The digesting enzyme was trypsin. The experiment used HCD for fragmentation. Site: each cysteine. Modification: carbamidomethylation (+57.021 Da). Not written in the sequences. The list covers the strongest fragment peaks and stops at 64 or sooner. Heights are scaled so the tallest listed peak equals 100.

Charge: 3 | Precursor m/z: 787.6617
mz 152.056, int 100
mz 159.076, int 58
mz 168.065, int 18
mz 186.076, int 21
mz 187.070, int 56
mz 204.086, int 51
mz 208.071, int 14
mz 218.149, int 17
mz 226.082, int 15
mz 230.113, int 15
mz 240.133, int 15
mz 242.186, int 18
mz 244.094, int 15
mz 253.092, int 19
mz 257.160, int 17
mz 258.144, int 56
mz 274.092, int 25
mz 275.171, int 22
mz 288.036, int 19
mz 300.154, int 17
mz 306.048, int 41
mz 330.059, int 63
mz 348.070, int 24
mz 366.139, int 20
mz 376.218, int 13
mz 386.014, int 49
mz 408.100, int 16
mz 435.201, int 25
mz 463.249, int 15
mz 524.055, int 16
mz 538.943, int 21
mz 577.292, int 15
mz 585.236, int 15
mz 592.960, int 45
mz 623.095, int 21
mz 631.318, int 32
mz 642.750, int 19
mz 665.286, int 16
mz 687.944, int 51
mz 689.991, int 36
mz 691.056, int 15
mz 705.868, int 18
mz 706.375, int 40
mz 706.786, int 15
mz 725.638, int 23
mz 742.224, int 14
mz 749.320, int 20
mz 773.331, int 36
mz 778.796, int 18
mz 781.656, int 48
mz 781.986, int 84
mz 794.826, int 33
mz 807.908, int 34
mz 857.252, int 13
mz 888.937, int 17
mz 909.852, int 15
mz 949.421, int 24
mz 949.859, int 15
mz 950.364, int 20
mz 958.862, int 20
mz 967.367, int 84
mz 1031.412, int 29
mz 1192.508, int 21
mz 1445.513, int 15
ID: DALKDDDSGDHDQNEENSTQK, probability 99%
Mods: none
Formula: C91H141N29O45
Error: -0.2 ppm
Intensity explained: 51%
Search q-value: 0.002
Observed mass: 2359.963 Da
Identified fragments:
mz 152.056, int 100, label unknown
mz 159.076, int 58, label a(2)
mz 168.065, int 18, label unknown
mz 186.076, int 21, label unknown
mz 187.070, int 56, label b(2)
mz 204.086, int 51, label unknown
mz 208.071, int 14, label unknown
mz 218.149, int 17, label unknown
mz 226.082, int 15, label unknown
mz 230.113, int 15, label int TQ
mz 240.133, int 15, label unknown
mz 242.186, int 18, label int LK
mz 244.094, int 15, label int DQ
mz 253.092, int 19, label int DH
mz 257.160, int 17, label y(2)-H2O
mz 258.144, int 56, label y(2)-NH3
mz 274.092, int 25, label unknown
mz 275.171, int 22, label y(2)
mz 288.036, int 19, label unknown
mz 300.154, int 17, label b(3)
mz 306.048, int 41, label unknown
mz 330.059, int 63, label unknown
mz 348.070, int 24, label unknown
mz 366.139, int 20, label unknown
mz 376.218, int 13, label y(3)
mz 386.014, int 49, label unknown
mz 408.100, int 16, label unknown
mz 435.201, int 25, label unknown
mz 463.249, int 15, label y(4)
mz 524.055, int 16, label unknown
mz 538.943, int 21, label unknown
mz 577.292, int 15, label y(5)
mz 585.236, int 15, label b(11)^2+
mz 592.960, int 45, label unknown
mz 623.095, int 21, label unknown
mz 631.318, int 32, label unknown
mz 642.750, int 19, label b(12)^2+
mz 665.286, int 16, label y(11)^2+
mz 687.944, int 51, label y(18)^3+
mz 689.991, int 36, label unknown
mz 691.056, int 15, label unknown
mz 705.868, int 18, label unknown
mz 706.375, int 40, label unknown
mz 706.786, int 15, label b(13)^2+
mz 725.638, int 23, label y(19)^3+
mz 742.224, int 14, label unknown
mz 749.320, int 20, label y(20)^3+
mz 773.331, int 36, label b(7)
mz 778.796, int 18, label unknown
mz 781.656, int 48, label precursor-H2O^3+
mz 781.986, int 84, label precursor-NH3^3+
mz 794.826, int 33, label y(14)^2+
mz 807.908, int 34, label unknown
mz 857.252, int 13, label unknown
mz 888.937, int 17, label unknown
mz 909.852, int 15, label y(16)^2+
mz 949.421, int 24, label y(8)
mz 949.859, int 15, label b(17)^2+
mz 950.364, int 20, label b(17)^2+ isotope
mz 958.862, int 20, label y(17)-NH3^2+
mz 967.367, int 84, label y(17)^2+
mz 1031.412, int 29, label y(18)^2+
mz 1192.508, int 21, label y(10)
mz 1445.513, int 15, label unknown